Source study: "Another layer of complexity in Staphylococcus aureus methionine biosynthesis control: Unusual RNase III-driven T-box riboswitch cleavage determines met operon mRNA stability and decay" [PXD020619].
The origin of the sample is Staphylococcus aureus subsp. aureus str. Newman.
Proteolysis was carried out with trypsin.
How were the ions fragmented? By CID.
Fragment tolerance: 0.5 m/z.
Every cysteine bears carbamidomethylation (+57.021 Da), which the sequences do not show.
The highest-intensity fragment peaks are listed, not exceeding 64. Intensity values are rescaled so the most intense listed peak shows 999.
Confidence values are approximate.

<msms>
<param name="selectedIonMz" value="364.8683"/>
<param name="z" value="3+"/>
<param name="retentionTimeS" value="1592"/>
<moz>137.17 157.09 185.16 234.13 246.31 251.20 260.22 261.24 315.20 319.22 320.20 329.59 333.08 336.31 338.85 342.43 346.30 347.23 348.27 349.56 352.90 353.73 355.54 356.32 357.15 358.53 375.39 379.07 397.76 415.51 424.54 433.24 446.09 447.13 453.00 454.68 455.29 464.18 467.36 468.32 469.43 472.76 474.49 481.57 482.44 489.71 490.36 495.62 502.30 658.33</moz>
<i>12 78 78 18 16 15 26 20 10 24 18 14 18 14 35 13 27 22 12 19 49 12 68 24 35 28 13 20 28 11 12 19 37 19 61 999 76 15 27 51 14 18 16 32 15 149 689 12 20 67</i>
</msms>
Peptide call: LANK(+8.01)PNFDR(+10.01), probability 0.98
PTMs: a heavy SILAC label on K4 and a heavy SILAC label on R9
Elemental formula: C35[13C]12H75N9[15N]6O14
Calculated monoisotopic mass: 1091.5843 Da
Bond coverage: 2 of 8
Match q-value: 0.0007
Organism: Staphylococcus aureus
Neutral mass: 1091.583 Da
Marked peaks:
ion	m/z
a2	157.09
y7(2+) or b8(2+)	454.68
y8(2+)	490.36
y5	658.33